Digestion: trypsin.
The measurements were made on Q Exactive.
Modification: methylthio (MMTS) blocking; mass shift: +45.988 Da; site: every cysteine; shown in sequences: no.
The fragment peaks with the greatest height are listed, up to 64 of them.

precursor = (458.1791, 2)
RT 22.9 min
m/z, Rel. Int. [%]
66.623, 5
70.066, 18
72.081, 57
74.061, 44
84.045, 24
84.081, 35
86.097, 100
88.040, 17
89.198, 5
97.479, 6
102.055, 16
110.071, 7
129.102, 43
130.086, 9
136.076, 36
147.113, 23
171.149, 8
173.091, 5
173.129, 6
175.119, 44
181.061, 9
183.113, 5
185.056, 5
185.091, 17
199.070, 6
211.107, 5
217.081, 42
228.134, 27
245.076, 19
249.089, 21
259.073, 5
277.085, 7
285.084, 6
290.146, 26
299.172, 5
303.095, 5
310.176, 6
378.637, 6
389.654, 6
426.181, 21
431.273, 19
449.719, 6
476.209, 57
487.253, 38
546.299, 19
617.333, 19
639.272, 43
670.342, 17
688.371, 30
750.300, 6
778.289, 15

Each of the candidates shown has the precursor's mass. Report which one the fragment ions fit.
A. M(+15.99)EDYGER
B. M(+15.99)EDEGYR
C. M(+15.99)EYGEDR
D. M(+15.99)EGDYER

M(+15.99)EYGEDR, candidate C. Count of matched b and y ions: 3 for A, 3 for B, 5 for C and 3 for D.

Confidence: probable, 95%
Peak identities:
* 476.209 = y4
* 175.119 = y1
* 639.272 = y5
* 136.076 = immonium Y
* 290.146 = y2
* 84.045 = immonium E-H2O
* 249.089 = a2
* 426.181 = prec-CH4SO^2
* 88.040 = immonium D
* 102.055 = immonium E
* 277.085 = b2
* 750.300 = y6-H2O
* 259.073 = b2-H2O